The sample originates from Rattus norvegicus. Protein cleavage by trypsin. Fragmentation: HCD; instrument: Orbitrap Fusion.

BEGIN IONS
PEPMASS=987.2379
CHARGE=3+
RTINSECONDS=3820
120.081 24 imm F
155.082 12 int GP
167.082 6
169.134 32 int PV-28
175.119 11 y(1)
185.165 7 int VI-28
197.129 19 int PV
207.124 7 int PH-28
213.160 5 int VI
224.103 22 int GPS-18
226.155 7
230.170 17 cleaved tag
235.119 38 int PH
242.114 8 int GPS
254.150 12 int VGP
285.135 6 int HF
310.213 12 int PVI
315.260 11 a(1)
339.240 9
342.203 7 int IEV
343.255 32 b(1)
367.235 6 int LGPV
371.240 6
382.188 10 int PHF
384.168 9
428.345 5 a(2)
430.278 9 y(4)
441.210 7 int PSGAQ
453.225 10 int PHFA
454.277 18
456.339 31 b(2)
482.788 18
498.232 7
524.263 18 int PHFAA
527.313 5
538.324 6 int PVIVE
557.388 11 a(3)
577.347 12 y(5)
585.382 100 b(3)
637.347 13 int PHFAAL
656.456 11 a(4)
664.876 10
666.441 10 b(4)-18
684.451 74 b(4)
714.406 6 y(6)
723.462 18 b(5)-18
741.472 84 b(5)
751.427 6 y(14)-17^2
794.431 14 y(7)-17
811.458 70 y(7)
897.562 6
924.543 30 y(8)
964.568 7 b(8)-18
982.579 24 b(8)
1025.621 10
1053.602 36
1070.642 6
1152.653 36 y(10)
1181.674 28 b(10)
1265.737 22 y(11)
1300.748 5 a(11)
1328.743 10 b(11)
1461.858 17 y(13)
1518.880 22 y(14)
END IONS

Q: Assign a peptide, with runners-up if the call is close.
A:
- (tmt)-LIEVGPSGAQFLGPVIVEIPHFAALR (99%)

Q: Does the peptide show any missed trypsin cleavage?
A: No.

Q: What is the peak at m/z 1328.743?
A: At m/z 1328.743 the ion is b(11), which denotes the first 11 residues (LIEVGPSGAQF), charge 1+.